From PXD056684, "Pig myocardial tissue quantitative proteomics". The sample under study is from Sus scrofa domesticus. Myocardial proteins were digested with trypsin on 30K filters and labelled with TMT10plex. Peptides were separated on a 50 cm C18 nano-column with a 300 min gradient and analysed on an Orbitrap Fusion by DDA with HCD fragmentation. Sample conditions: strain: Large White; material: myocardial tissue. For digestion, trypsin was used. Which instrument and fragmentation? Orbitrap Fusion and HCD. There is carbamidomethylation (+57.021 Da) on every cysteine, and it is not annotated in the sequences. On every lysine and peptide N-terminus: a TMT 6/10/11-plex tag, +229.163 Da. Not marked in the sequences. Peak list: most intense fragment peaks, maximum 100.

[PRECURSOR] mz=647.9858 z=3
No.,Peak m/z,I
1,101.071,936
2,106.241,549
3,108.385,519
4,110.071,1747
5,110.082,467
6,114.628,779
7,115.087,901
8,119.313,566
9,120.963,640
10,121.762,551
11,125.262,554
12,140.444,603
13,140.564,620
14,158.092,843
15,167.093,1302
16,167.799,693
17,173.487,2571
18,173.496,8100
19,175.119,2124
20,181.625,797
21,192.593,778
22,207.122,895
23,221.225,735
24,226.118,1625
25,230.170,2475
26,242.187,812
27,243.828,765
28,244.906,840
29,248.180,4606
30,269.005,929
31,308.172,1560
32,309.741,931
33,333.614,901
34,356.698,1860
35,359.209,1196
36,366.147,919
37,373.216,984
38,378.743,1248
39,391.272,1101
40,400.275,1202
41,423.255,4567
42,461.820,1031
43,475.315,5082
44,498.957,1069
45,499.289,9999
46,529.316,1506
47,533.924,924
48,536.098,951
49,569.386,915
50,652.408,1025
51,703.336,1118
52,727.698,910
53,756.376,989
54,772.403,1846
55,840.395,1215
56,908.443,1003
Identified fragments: 101.071 (Imm-Q), 110.071 (Imm-H), 158.092 (y1-17), 175.119 (y1), 230.170 (intact tag), 400.275 (b2), 529.316 (b3), 703.336 (y6), 772.403 (b5), 840.395 (y7)
Candidate sequences:
#1 GLEQDTQTHAEAQER [fairly confident, 90%]
PTMs: only the fixed ones | Theoretical neutral mass: 1940.9391 Da | Intensity explained: 17% | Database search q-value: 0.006 | Measured neutral mass: 1940.936 Da | Order not shown by the fragments: G1-L2, Q4-D5, T6-T8, A10-E14